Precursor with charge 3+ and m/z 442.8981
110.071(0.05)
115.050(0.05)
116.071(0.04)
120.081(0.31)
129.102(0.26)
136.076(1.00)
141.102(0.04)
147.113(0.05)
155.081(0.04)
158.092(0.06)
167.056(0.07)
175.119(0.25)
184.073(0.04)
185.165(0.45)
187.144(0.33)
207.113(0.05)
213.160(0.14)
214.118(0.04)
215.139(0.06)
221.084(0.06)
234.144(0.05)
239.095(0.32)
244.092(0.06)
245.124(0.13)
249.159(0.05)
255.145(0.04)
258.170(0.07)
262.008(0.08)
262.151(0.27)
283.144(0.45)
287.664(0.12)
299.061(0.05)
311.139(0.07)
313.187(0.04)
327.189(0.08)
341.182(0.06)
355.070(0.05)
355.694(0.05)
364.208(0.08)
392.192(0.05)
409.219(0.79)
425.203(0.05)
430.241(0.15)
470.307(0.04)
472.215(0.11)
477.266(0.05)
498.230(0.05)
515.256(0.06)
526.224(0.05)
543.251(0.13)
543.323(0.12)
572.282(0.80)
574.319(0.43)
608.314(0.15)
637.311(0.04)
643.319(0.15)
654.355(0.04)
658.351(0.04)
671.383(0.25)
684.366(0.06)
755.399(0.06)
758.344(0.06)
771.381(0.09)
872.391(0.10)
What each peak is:
120.081  F immonium
136.076  Y immonium
158.092  y1-NH3
175.119  y1
185.165  a2
213.160  b2
245.124  y2-NH3
262.151  y2
283.144  internal YF-CO
311.139  internal YF
392.192  y3-NH3
409.219  y3
472.215  internal K[GG]ND
543.251  internal K[GG]NDA
572.282  y4
643.319  y5
684.366  b5
755.399  b6
758.344  y6
872.391  y7
Proposed sequence: LVK[GG]NDAYFSR - 99%
PTMs: a diglycine remnant of ubiquitin on K3; Chemical formula: C59H91N17O18; Explained intensity: 58%; Neutral mass: 1325.672 Da; Order not shown by the fragments: L1-V2

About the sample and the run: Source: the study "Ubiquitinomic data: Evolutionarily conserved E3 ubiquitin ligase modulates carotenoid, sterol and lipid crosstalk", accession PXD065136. The sample is from Phaffia rhodozyma. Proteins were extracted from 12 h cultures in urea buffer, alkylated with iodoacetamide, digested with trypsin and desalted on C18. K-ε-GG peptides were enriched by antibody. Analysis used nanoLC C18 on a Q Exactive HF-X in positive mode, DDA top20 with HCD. The sample: strain: CBS 6938; genotype: wild type; material: cells; time: 12 h culture; extract: K-ε-GG ubiquitin remnant peptide enrichment. For digestion, trypsin was used. Acquisition: HCD on Q Exactive HF-X.